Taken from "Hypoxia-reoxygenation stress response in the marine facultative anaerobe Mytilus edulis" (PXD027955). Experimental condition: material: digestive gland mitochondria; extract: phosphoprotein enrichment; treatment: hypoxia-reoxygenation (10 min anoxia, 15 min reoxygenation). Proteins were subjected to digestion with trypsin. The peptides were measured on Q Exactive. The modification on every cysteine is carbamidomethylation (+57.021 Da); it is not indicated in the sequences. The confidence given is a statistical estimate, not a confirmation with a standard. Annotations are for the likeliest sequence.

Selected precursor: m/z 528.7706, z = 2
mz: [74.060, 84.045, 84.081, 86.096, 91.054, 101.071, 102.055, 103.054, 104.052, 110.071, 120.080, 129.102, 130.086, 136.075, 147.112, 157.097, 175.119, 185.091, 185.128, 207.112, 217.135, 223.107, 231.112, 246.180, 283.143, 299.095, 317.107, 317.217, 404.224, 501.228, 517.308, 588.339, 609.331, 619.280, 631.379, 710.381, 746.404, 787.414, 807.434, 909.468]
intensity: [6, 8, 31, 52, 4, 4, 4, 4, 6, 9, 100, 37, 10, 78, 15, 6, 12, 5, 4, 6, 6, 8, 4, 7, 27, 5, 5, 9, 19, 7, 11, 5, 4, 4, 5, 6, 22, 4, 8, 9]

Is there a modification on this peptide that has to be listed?
No.

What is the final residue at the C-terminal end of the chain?
Lysine (K).

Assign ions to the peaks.
147.112  y1 +K
246.180  y2 +V
317.217  y3 +A
631.379  y6 +NSL
746.404  y7 +D
909.468  y8 +Y
129.102  y1-H2O
130.086  y1-NH3
283.143  a2
185.128  int(LA)
317.107  int(DNS)
84.081  imm. K-NH3
86.096  imm. L/I
120.080  imm. F
136.075  imm. Y

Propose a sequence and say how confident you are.
1. FYDNSLAVK, very high, 99%

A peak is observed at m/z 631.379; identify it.
That peak, m/z 631.379, is y6: the last 6 residues (NSLAVK), charge 1+.

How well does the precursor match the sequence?
The theoretical value, m/z 528.7717, yields a relative error of -2.0 ppm.

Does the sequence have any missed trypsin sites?
None present.

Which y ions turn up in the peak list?
y1, y2, y3, y6, y7 and y8.